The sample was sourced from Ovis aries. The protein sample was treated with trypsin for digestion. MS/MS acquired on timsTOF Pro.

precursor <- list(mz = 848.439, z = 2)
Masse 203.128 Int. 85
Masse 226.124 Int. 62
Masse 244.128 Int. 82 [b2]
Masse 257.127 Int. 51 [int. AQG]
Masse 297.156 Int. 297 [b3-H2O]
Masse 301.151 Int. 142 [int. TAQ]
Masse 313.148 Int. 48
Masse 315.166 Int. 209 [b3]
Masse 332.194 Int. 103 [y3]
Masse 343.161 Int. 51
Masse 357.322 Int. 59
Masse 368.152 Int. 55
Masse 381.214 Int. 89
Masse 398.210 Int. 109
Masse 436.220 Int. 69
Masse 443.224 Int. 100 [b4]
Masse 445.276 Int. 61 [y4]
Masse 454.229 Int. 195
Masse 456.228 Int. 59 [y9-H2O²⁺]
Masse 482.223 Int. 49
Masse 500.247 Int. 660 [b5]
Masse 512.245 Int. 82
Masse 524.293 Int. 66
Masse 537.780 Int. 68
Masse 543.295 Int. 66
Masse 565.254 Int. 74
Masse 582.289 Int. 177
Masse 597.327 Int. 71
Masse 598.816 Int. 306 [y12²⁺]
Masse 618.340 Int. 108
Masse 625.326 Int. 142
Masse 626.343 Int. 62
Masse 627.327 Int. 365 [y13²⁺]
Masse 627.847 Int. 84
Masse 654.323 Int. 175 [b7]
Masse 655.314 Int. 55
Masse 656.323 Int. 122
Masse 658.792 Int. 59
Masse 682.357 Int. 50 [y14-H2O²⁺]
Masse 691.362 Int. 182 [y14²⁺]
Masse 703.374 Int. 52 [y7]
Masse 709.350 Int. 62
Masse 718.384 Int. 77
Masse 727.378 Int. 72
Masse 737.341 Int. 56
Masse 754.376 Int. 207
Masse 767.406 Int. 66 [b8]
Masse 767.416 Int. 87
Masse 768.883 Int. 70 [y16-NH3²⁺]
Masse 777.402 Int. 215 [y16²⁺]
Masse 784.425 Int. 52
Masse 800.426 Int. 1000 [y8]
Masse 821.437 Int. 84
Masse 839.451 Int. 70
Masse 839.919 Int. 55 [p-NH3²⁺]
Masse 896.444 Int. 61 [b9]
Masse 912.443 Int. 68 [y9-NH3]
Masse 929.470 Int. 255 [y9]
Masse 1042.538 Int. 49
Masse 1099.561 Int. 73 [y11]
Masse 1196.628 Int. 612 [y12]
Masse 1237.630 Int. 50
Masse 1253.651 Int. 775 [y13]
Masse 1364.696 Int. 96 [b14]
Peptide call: [Carbamyl]-VTAQGPGLEPSGNIANK
Probability: 0.85
Theoretical neutral mass: 1694.8588 Da
Share of listed intensity explained: 68%
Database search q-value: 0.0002
Neutral mass: 1694.863 Da